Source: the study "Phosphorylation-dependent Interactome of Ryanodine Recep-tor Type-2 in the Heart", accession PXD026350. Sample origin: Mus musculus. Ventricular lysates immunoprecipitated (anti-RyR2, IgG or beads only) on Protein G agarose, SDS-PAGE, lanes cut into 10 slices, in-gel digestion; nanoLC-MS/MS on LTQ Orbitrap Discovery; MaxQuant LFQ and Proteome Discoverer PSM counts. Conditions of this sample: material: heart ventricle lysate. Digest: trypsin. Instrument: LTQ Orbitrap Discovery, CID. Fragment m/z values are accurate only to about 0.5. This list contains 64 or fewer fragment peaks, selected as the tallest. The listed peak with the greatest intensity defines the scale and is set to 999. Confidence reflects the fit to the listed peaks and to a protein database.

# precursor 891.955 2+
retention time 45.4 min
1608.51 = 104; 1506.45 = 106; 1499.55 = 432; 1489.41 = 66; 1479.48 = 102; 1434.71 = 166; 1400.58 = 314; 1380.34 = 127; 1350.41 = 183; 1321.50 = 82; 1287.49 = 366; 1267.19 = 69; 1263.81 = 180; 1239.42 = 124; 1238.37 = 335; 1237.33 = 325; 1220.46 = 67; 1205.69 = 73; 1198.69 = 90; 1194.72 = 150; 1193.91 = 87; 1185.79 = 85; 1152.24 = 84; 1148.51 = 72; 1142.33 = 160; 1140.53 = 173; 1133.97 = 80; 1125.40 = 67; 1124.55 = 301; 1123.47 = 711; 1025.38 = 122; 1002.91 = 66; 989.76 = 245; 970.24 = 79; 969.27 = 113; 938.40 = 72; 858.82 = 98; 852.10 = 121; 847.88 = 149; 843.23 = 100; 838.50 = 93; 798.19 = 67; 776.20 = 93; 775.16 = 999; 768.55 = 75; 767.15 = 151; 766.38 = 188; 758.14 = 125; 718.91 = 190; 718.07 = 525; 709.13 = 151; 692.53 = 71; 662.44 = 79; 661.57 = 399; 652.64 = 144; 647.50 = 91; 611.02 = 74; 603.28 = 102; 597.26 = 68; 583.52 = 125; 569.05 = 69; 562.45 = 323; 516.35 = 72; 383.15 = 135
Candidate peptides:
1. (cam)-IIVIM(ox)DSYGSDLVER	medium, 70%
2. other	very low, 30%
What each peak is:
- 516.35: y4
- 718.07: y6
- 775.16: y7
- 938.40: y8
- 1025.38: y9
- 1140.53: y10
- 1287.49: y11
- 1400.58: y12
- 1499.55: y13
- 383.15: b3
- 1152.24: b10
- 1380.34: b12
- 1479.48: b13
- 1608.51: b14
- 758.14: b6 or y7-NH3
- 718.91: y6 isotope
- 776.20: y7 isotope